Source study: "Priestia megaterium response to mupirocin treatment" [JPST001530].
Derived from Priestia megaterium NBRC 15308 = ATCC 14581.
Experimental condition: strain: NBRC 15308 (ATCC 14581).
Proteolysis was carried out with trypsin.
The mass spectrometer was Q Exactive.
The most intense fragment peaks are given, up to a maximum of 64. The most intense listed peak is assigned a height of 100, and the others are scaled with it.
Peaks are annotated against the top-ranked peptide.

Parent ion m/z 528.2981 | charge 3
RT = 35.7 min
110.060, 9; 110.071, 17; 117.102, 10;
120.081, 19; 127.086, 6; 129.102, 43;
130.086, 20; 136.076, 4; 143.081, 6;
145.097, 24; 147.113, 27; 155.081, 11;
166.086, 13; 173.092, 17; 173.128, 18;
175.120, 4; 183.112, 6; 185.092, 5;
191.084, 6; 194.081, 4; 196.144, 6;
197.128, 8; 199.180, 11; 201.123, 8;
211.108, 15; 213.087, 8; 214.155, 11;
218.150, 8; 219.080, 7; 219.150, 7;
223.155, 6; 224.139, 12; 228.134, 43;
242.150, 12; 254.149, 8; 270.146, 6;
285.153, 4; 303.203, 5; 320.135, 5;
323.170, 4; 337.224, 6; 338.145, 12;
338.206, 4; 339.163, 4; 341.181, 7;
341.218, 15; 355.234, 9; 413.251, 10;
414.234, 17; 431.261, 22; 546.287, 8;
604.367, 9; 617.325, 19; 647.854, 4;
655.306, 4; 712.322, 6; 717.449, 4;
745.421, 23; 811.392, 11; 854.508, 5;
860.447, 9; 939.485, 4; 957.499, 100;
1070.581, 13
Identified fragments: y1 147.113, y3 303.203, y4 431.261, y5 546.287, y6 617.325, y7 745.421, y8 860.447, y9 957.499, y10 1070.581, b2 173.092, y1-H2O 129.102, y1-NH3 130.086, y4-H2O 413.251, y4-NH3 414.234, y9-H2O 939.485, y12-NH3++ 647.854, b2-H2O 155.081, b3-H2O 254.149, a2 145.097, int TV-CO 173.128, int TV-H2O 183.112, int PD-CO 185.092, int TV 201.123, int PD 213.087, int QL-CO 214.155, int VQ 228.134, int QL 242.150, int QGV 285.153, int PDK 341.181, int VQL 341.218, int QLL 355.234, int PDKADQ 655.306
Best match: ATVQLLPDKADQGVK (99%)
Chemical formula: C69H119N19O23; Error: -0.1 ppm; Bonds covered: 10 of 14; Neutral mass: 1581.872 Da; Stretches of unproven order: A1-T2, V3-L5, G13-V14